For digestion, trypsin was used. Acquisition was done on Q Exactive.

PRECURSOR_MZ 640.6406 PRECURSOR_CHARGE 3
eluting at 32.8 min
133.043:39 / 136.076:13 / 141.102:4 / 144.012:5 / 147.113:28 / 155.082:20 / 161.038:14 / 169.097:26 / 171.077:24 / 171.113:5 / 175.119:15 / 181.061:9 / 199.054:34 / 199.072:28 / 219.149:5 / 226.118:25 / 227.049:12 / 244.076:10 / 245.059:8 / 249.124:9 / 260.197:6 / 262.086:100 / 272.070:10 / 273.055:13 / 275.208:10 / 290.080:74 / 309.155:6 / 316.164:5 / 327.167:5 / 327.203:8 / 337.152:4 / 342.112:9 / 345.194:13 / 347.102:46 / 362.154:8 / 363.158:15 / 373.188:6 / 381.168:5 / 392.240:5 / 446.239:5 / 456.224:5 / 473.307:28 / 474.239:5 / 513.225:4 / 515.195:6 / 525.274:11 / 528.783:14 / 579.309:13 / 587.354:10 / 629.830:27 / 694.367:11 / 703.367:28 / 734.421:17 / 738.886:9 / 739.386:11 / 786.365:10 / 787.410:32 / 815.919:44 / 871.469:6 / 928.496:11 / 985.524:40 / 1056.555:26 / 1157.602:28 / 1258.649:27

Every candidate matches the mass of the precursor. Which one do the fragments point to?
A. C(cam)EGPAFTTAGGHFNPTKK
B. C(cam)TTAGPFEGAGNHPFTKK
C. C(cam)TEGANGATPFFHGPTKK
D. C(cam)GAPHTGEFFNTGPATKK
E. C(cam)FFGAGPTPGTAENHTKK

A; C(cam)EGPAFTTAGGHFNPTKK. Count of matched b and y ions: 21 for A, 7 for B, 4 for C, 2 for D and 4 for E.

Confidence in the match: very high
Fragment annotation: {"a2": 262.086, "b2": 290.080, "b3": 347.102, "y16(2+)": 815.919, "y9": 985.524, "a1": 133.043, "y15(2+)": 787.410, "y4": 473.307, "y13(2+)": 703.367, "y1": 147.113, "y11": 1157.602, "y12": 1258.649, "y12(2+)": 629.830, "y10": 1056.555, "int PA": 169.097, "int GPA": 226.118, "int GP": 155.082, "y6": 734.421, "y10(2+)": 528.783, "y11(2+)": 579.309, "y14(2+) iso1": 739.386, "y13-18(2+)": 694.367, "y8": 928.496, "y15(3+)": 525.274, "y5": 587.354, "y2": 275.208, "b2-18": 272.070, "y14(2+)": 738.886, "int FT": 249.124, "int PTK": 327.203, "b5": 515.195, "y7": 871.469, "int GPAF": 373.188, "int PAF": 316.164, "int PA-28": 141.102}